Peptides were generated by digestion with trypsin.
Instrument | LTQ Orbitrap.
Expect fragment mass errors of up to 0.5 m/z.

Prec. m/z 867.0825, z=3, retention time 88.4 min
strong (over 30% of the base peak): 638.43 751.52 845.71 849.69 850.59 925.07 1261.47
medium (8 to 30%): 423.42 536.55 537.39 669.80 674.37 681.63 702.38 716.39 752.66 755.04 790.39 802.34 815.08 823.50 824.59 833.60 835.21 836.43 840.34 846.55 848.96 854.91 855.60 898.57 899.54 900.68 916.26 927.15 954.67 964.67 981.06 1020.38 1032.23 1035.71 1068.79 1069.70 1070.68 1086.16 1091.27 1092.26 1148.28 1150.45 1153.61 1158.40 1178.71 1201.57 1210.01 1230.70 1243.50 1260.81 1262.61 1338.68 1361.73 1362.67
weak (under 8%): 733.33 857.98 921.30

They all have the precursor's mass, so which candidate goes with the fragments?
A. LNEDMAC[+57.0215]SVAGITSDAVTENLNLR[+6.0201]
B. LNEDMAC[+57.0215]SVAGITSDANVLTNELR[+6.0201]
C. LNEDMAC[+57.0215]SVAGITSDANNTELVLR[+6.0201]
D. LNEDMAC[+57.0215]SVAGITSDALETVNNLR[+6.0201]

(B)

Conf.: 0.99
Peaks accounted for:
- 423.42: y3
- 537.39: y4
- 638.43: y5
- 669.80: y12^2
- 674.37: b6
- 733.33: y6-H2O
- 751.52: y6
- 752.66: y6 iso1
- 755.04: y14^2
- 790.39: y15^2
- 833.60: y7-NH3
- 840.34: y16^2
- 850.59: y7
- 921.30: b8
- 925.07: b18^2
- 964.67: y8
- 1020.38: b9
- 1032.23: b20^2
- 1035.71: y9
- 1153.61: b22^2
- 1243.50: y23^2 or b12-H2O
- 1261.47: b12
- 1262.61: b12 iso1
- 1338.68: y12